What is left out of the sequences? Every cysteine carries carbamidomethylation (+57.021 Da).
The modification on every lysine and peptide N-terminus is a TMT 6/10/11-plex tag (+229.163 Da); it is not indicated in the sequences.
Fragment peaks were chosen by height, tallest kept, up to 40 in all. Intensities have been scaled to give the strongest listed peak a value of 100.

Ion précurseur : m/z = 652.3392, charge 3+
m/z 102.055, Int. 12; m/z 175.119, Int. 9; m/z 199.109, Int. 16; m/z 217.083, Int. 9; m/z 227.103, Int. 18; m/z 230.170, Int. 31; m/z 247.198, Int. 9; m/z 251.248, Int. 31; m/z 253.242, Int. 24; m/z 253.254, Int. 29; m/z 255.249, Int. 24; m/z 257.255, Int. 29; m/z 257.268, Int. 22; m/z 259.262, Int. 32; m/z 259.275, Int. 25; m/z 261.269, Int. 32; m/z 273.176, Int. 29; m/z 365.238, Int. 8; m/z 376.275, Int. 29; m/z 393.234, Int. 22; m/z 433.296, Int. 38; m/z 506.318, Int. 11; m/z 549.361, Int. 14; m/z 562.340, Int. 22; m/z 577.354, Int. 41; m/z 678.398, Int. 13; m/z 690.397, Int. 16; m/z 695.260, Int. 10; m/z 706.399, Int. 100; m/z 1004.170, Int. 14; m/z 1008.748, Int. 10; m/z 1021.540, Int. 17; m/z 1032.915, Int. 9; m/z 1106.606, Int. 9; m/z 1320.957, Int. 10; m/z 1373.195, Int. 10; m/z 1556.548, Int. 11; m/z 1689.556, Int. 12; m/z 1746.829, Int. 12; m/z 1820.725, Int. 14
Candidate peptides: {"YLAEVTDEDGAEGK": "secure"}
Theoretical neutral mass: 1953.9937 Da; Mass error: +1.1 ppm; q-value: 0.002; Source protein: 14-3-3 protein epsilon (MGAL_10B065428, A0A8B6HIS2); Location: 140-153
Labelled peaks:
m/z 102.055, Int. 12 E immonium; m/z 175.119, Int. 9 ?; m/z 199.109, Int. 16 ?; m/z 217.083, Int. 9 ?; m/z 227.103, Int. 18 ?; m/z 230.170, Int. 31 cleaved tag; m/z 247.198, Int. 9 ?; m/z 251.248, Int. 31 ?; m/z 253.242, Int. 24 ?; m/z 253.254, Int. 29 ?; m/z 255.249, Int. 24 ?; m/z 257.255, Int. 29 ?; m/z 257.268, Int. 22 ?; m/z 259.262, Int. 32 ?; m/z 259.275, Int. 25 ?; m/z 261.269, Int. 32 ?; m/z 273.176, Int. 29 ?; m/z 365.238, Int. 8 a_1; m/z 376.275, Int. 29 y_1; m/z 393.234, Int. 22 b_1; m/z 433.296, Int. 38 y_2; m/z 506.318, Int. 11 b_2; m/z 549.361, Int. 14 a_3; m/z 562.340, Int. 22 y_3; m/z 577.354, Int. 41 b_3; m/z 678.398, Int. 13 a_4; m/z 690.397, Int. 16 y_5; m/z 695.260, Int. 10 ?; m/z 706.399, Int. 100 b_4; m/z 1004.170, Int. 14 ?; m/z 1008.748, Int. 10 ?; m/z 1021.540, Int. 17 b_7; m/z 1032.915, Int. 9 ?; m/z 1106.606, Int. 9 ?; m/z 1320.957, Int. 10 ?; m/z 1373.195, Int. 10 ?; m/z 1556.548, Int. 11 ?; m/z 1689.556, Int. 12 ?; m/z 1746.829, Int. 12 ?; m/z 1820.725, Int. 14 ?

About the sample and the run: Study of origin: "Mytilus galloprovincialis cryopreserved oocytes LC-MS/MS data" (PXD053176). Organism of origin: Mytilus galloprovincialis. Cleavage enzyme: trypsin. Spectrometer: LTQ Orbitrap Elite.